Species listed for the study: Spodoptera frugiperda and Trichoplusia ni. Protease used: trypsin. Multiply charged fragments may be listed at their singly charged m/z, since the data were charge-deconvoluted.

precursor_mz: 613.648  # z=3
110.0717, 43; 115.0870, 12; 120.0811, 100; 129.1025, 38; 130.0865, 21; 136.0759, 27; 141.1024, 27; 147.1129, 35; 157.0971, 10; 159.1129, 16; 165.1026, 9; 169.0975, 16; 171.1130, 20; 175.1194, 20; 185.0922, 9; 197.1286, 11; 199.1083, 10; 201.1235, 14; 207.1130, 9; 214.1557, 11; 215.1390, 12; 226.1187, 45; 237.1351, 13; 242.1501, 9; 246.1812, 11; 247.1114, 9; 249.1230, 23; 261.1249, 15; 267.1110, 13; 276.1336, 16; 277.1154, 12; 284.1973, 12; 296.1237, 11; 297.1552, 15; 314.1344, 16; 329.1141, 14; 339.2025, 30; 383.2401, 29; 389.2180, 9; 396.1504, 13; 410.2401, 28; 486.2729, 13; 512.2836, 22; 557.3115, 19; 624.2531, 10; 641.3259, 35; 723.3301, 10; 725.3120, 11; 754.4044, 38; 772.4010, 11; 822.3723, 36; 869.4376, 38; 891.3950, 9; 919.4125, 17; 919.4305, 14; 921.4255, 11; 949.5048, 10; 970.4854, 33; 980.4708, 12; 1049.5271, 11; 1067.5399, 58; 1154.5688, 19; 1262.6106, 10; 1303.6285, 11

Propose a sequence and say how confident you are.
APQLFQSPTDIEEHVK
Probability: 99%
Could also be: n/a

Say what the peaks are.
  110.07 imm. H
  120.08 imm. F
  129.10 y1-H2O
  130.09 y1-NH3
  141.10 a2
  147.11 y1
  157.10 SP-CO internal
  169.10 b2
  171.11 PT-CO internal
  185.09 SP internal
  199.11 PT internal
  214.16 QL-CO internal
  226.12 PQ internal
  237.14 HV internal
  242.15 QL internal
  246.18 y2
  267.11 EH internal
  276.13 FQ internal
  296.12 PTD-H2O internal
  297.16 b3
  314.13 PTD internal
  339.20 PQL internal
  383.24 y3
  389.22 QLF internal
  396.15 EEH internal
  410.24 b4
  486.27 PQLF internal
  512.28 y4
  557.31 b5
  641.33 y5
  754.40 y6
  772.40 b7
  1049.53 y9-H2O
  1067.54 y9
  1154.57 y10